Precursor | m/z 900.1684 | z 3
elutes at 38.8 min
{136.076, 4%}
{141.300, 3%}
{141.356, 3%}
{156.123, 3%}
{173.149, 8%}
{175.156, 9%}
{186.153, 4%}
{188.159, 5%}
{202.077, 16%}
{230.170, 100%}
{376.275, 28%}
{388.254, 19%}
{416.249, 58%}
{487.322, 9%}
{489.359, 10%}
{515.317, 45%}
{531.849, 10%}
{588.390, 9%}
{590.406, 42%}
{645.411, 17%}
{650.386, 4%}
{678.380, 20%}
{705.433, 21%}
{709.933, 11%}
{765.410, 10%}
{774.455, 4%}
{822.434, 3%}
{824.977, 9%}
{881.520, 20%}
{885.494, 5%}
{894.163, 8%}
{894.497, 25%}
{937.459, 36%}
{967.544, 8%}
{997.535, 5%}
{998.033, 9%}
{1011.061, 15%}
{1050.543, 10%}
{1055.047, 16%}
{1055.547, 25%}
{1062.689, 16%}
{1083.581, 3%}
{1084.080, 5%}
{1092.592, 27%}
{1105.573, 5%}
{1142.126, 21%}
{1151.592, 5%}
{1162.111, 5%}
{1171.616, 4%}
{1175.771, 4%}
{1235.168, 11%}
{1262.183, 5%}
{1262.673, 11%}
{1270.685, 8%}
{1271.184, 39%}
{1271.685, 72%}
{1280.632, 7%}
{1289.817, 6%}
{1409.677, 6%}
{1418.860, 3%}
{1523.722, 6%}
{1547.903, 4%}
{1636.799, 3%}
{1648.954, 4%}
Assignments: y1 +K(+229.16) = 376.28; y2 +L = 489.36; y3 +T = 590.41; y4 +D = 705.43; y5 +K(+229.16) = 1062.69; y5++ = 531.85; y6 +I = 1175.77; y6++ = 588.39; y7 +N = 1289.82; y7++ = 645.41; y8 +E = 1418.86; y8++ = 709.93; y9 +E = 1547.90; y9++ = 774.46; y10 +T = 1648.95; y10++ = 824.98; y11++ +I = 881.52; y13++ +GD = 967.54; y14++ +S = 1011.06; y15++ +Y = 1092.59; y16++ +V = 1142.13; b1 +(+229.16)-W = 416.25; b2 +V = 515.32; b3 +Y = 678.38; b4 +S = 765.41; b5 +G = 822.43; b6 +D = 937.46; b7 +I = 1050.54; b8 +T = 1151.59; b9 +E = 1280.63; b10 +E = 1409.68; b11 +N = 1523.72; b12 +I = 1636.80; b13++ +K(+229.16) = 997.54; b14++ +D = 1055.05; b15++ +T = 1105.57; b16++ +L = 1162.11; y15-H2O++ = 1083.58; y15-NH3++ = 1084.08; a1 = 388.25; a2 = 487.32; a3 = 650.39; prec-H2O+++ = 894.16; prec-NH3+++ = 894.50; Imm-Y = 136.08; whole tag = 230.17; b13++ 13C = 998.03; b14++ 13C = 1055.55
Peptide call: (+229.16)-WVYSGDITEENIK(+229.16)DTLK(+229.16)
Confidence in the match: 0.99
Next best: none in contention
PTMs: a TMT 6/10/11-plex tag on the N-terminus, a TMT 6/10/11-plex tag on K13 and a TMT 6/10/11-plex tag on K17; Molecular formula: C114[13C]12H199N24[15N]3O37; Calculated mass: 2697.4834 Da; Error: -0.0 ppm; Bond coverage: 16 of 16; Measured neutral mass: 2697.483 Da; Residues the ladder does not order: none

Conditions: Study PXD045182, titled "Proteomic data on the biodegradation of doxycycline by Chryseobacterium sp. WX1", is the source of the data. This sample is of Chryseobacterium sp. P567 origin. Digestion protease: trypsin. The mass spectrometer used was Orbitrap Exploris 480, with HCD as the fragmentation method.